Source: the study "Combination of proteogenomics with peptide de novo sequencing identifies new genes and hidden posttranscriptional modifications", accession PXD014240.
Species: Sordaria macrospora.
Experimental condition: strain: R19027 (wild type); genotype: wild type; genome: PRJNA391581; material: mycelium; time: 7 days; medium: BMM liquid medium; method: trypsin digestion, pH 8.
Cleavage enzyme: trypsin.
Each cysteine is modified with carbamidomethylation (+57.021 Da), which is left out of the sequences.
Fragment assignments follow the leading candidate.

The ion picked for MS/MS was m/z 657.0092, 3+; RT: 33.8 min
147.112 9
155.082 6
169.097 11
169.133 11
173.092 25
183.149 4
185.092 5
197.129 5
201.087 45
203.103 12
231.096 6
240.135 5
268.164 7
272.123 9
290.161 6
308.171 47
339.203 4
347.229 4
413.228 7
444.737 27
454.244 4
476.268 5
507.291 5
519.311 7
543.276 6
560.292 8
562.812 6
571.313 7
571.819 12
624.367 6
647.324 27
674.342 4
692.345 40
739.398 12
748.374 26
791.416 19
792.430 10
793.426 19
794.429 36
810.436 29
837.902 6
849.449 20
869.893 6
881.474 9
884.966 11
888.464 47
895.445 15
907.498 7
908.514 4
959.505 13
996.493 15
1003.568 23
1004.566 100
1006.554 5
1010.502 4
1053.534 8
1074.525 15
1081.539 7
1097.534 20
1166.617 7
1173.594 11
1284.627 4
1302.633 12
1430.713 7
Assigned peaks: [(147.112, "y1"), (347.229, "y3"), (476.268, "y4"), (692.345, "y6"), (791.416, "y7"), (888.464, "y8"), (444.737, "y8 2+"), (959.505, "y9"), (1074.525, "y10"), (1173.594, "y11"), (1302.633, "y12"), (1430.713, "y13"), (849.449, "y16 2+"), (884.966, "y17 2+"), (201.087, "b2"), (272.123, "b3"), (1010.502, "b10"), (1081.539, "b11"), (674.342, "y6-H2O"), (1284.627, "y12-H2O"), (173.092, "a2"), (240.135, "APA internal"), (268.164, "PAV internal"), (339.203, "APAV internal"), (624.367, "PAVKEV internal")]
Peptide: AEAPAVKEVDAPVSEETVK (very high, 99%)
PTMs: none; Calculated monoisotopic mass: 1968.0052 Da; Precursor mass error: +0.3 ppm; Matched intensity: 39%; Bond coverage: 13 of 18; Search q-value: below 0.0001; Order not fixed by the main ion series: A1-E2, P4-V6, S14-E15, T17-V18
Another precursor seems to contribute: TEM(+15.99)EDHLTTFTSFHTR (3+), giving b2 231.096, y4 560.292, y5 647.324, y6 748.374, y8 996.493, y9 1097.534